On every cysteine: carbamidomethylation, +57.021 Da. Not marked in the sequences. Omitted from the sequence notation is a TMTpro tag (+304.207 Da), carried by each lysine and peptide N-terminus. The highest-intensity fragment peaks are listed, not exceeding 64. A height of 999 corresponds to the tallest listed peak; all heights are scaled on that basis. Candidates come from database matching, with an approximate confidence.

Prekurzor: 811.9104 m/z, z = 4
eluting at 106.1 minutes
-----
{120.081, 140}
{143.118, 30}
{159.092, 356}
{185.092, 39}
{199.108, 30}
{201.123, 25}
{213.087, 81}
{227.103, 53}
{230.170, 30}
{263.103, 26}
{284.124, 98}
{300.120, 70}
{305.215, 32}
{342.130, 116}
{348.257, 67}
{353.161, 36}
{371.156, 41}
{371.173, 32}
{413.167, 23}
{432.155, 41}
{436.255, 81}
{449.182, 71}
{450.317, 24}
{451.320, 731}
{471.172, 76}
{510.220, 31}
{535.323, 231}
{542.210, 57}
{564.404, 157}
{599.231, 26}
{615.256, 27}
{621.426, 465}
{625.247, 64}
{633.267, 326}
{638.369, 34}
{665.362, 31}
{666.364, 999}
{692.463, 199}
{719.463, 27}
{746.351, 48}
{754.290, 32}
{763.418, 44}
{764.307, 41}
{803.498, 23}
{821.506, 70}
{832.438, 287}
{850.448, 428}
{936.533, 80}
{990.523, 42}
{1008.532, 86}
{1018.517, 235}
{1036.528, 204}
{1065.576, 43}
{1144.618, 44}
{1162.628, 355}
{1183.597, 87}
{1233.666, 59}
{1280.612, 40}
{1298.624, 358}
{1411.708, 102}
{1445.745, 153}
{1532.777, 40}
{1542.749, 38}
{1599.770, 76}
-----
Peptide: MVMPSWFDLMGLSPDAPEDEAGIK
How sure: 99%
Close rivals: nothing close
Mods: only the fixed ones | Monoisotopic mass: 3243.6151 Da | Mass error: -0.8 ppm | Explained intensity: 95% | Bonds covered: 22 of 23 | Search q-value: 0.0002 | Order not fixed by the main ion series: P14-D15
Fragment matches:
120.081 imm. F
159.092 imm. W
185.092 int(PS)
199.108 int(PE-CO)
201.123 int(LS)
213.087 int(PD)
227.103 int(PE)
263.103 int(FD)
284.124 int(PDA)
300.120 int(SPD)
305.215 intact tag
342.130 int(PED)
353.161 int(PSW-H2O)
371.156 int(SPDA)
371.173 int(PSW)
413.167 int(DAPE)
436.255 b1
449.182 int(WFD)
451.320 y1
471.172 int(PEDE)
510.220 int(PDAPE)
535.323 b2
542.210 int(PEDEA)
564.404 y2
599.231 int(PEDEAG)
621.426 y3
625.247 int(PDAPED)
633.267 int(PSWFD)
638.369 a3
666.364 b3
692.463 y4
746.351 int(PSWFDL)
763.418 b4
803.498 y5-H2O
821.506 y5
832.438 b5-H2O
850.448 b5
936.533 y6
1008.532 a6
1018.517 b6-H2O
1036.528 b6
1065.576 y7
1144.618 y8-H2O
1162.628 y8
1183.597 b7
1233.666 y9
1280.612 b8-H2O
1298.624 b8
1411.708 b9
1445.745 y11
1532.777 y12
1542.749 b10
1599.770 b11

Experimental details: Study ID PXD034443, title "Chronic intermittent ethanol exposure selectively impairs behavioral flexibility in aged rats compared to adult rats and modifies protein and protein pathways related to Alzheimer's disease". Source species: Rattus norvegicus. The sample: material: hippocampus; time: young adult (8 weeks old at start); tmt mix: ethanol gavage and water gavage rats; fraction: 12. Proteolysis: trypsin. The spectra were recorded on Q Exactive HF.